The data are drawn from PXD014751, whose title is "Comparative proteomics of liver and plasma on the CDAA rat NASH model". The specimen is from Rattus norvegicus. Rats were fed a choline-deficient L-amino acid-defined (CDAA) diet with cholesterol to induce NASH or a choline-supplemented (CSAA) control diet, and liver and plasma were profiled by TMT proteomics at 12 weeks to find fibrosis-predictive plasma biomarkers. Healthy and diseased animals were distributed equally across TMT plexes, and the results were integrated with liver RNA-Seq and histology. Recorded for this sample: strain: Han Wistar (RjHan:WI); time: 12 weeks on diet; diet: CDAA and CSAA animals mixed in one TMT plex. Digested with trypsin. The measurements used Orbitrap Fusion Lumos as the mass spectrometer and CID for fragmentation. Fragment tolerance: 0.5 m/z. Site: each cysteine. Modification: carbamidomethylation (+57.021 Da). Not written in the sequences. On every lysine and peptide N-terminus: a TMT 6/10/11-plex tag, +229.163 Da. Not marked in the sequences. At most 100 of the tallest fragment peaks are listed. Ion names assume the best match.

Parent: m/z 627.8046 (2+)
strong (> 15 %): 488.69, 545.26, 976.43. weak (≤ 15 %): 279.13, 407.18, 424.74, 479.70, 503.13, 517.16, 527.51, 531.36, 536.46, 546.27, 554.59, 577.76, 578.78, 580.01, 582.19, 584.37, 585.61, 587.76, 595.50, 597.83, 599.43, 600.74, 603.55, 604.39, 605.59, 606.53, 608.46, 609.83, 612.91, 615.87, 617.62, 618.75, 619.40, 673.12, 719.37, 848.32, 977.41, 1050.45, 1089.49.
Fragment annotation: 279.13 is y2, 536.46 is y4, 604.39 is b4, 618.75 is parent-H2O++, 719.37 is b5, 848.32 is b6, 976.43 is b7, 977.41 is b7 M+1
Top hit: DSATDEQLF
Certainty: 0.99
Other candidates: n/a
PTMs: only the fixed ones | Chemical formula: C51[13C]4H84N11[15N]O21 | Calculated monoisotopic mass: 1253.5979 Da | Precursor mass error: -2.6 ppm | Explained intensity: 23% | Bond coverage: 4 of 8 | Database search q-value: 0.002 | Protein: Geranylgeranyl transferase type-2 subunit alpha (Rabggta, Q08602) | Location: 344-352 | Observed mass: 1253.595 Da | Order not shown by the fragments: D1-T4, L8-F9